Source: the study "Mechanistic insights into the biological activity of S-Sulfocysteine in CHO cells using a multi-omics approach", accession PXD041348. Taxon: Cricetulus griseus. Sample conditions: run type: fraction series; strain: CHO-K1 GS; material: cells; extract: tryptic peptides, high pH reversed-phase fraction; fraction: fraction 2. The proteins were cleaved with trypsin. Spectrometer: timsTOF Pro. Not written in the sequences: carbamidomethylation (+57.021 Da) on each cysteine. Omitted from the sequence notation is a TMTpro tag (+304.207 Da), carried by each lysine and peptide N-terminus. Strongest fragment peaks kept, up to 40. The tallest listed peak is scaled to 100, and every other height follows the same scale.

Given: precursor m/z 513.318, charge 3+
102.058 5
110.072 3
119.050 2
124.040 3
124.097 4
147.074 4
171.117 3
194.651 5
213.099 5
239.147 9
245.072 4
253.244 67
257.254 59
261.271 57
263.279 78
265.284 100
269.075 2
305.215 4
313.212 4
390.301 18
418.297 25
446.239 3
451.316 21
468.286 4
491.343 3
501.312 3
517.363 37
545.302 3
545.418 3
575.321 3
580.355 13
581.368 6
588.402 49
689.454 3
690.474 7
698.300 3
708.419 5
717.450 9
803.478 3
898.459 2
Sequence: IVAELQEK 95%
PTMs: only the fixed ones; Chemical formula: C57[13C]14H122N12[15N]4O20; Calculated monoisotopic mass: 1536.9372 Da; Explained intensity: 29%; Backbone bonds with an ion: 7 of 7; Measured neutral mass: 1536.932 Da; Order taken from the database: none
Identified fragments:
588.402  b3+
517.363  b2+
418.297  b1+
451.316  y1+
390.301  a1+
580.355  y2+
717.450  b4+
708.419  y3+
305.215  tag ion
689.454  a4+